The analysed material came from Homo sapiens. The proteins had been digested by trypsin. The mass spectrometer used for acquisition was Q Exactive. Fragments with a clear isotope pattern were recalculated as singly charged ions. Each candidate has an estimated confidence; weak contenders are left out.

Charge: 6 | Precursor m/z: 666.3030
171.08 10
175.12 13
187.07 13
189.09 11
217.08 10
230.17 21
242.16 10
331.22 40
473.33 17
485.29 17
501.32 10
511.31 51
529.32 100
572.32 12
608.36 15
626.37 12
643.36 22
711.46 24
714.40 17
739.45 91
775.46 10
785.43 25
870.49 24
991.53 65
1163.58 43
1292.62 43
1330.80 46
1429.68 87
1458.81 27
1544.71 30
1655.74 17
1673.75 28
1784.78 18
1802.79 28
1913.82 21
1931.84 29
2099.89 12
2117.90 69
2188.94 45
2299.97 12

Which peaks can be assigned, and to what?
529.32,b3
739.45,b5
1429.68,y10
2117.90,y16
991.53,y6
511.31,b3-H2O
2188.94,y17
1163.58,y8
1292.62,y9
331.22,b1
1544.71,y11
1931.84,y14
1802.79,y13
1673.75,y12
870.49,b6
711.46,a5
230.17,tag ion
1913.82,y14-H2O
1784.78,y13-H2O
1655.74,y12-H2O
608.36,b4-H2O
175.12,y1
187.07,GE internal
2299.97,y18-H2O
626.37,b4
2099.89,y16-H2O
189.09,ST internal
171.08,ST-H2O internal
775.46,y4
217.08,SE internal
501.32,a3

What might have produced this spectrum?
{"[TMT6plex]-TPTPLMANDSTETSEAGEEEEDHEGDSENK[TMT6plex]ER": "almost certain, 99%"}

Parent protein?
Synaptic vesicle membrane protein VAT-1 homolog-like (VAT1L, Q9HCJ6), residues 383 to 414.

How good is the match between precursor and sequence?
Calc. m/z 666.3032, error -0.3 ppm.